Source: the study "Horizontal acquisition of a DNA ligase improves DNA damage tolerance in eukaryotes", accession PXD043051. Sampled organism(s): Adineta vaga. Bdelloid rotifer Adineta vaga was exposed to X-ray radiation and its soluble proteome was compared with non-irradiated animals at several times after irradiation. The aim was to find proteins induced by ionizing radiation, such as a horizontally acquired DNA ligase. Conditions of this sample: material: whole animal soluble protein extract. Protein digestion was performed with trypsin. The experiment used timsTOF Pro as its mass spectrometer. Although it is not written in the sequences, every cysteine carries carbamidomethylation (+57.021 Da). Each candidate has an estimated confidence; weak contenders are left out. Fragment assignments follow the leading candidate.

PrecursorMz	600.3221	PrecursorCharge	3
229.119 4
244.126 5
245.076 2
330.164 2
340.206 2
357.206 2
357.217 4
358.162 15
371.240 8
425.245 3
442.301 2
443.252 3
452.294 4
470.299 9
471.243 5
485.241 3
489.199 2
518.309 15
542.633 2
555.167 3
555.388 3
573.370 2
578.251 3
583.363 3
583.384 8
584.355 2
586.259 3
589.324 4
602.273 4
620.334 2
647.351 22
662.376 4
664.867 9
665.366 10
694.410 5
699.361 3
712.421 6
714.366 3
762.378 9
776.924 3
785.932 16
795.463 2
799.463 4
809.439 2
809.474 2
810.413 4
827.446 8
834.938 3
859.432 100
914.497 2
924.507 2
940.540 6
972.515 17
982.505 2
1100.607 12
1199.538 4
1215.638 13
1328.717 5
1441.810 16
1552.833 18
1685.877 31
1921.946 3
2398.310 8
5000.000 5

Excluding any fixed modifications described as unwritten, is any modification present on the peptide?
No, none.

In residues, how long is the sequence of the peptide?
It has 15 residues.

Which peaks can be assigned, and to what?
y3 +PVR: 371.240
y4 +F: 518.309
y5 +E: 647.351
y6 +D: 762.378
y7 +P: 859.432
y8 +L: 972.515
y9 +K: 1100.607
y10 +D: 1215.638
y11 +L: 1328.717
y11^2: 664.867
y12 +I: 1441.810
y13^2 +E: 785.932
y14 +D: 1685.877
b2 +LD: 229.119
b3 +E: 358.162
b4 +I: 471.243
b6 +LD: 699.361
b7 +K: 827.446
b8 +L: 940.540
y13-H2O: 1552.833
y13-H2O^2: 776.924
y14-NH3^2: 834.938
b7-H2O: 809.439
a3: 330.164
a4: 443.252
int DE: 245.076
int ILDK: 470.299
int PDEF: 489.199
y11^2 M+1: 665.366

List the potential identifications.
1) LDEILDKLPDEFPVR, 99%

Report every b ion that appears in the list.
b2, b3, b4, b6, b7 and b8.

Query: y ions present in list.
y3, y4, y5, y6, y7, y8, y9, y10, y11, y12, y13 and y14.